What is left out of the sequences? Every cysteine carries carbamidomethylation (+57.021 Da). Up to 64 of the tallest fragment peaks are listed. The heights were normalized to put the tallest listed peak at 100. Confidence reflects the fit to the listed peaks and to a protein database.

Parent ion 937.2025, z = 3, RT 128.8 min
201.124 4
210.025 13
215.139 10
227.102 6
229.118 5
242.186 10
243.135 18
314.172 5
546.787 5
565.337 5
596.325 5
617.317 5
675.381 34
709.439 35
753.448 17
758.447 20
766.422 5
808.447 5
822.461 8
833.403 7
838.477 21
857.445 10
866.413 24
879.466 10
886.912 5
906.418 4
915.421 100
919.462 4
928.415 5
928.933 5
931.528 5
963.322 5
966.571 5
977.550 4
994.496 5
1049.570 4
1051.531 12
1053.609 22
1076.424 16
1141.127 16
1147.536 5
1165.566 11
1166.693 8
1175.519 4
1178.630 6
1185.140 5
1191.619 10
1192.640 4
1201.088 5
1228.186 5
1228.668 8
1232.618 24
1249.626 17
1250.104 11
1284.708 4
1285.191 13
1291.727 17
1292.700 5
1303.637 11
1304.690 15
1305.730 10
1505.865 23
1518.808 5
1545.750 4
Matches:
1. LKLSSPDDHVVLPEIISKEPLGPAVR (prob. 0.90)
Modifications: none
Elemental formula: C127H213N33O38
Calculated mass: 2808.5749 Da
Share of listed intensity explained: 28%
Backbone bonds with an ion: 11 of 25
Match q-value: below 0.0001
Neutral mass: 2808.586 Da
Order taken from the database: L1-K2, P6-V10, P13-I15, P20-R26
Peak identities:
b2+	242.186
b10++	546.787
b11++	596.325
y7+	709.439
y14++	753.448
b15++	822.461
y8+	838.477
precursor-NH3+++	931.528
y9+	966.571
b18-H2O++	977.550
y10+	1053.609
y21++	1141.127
y11+	1166.693
b11+	1191.619
y23++	1228.186
y24++	1284.708
y14+	1505.865

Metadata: Protease used: trypsin. Run on Q Exactive.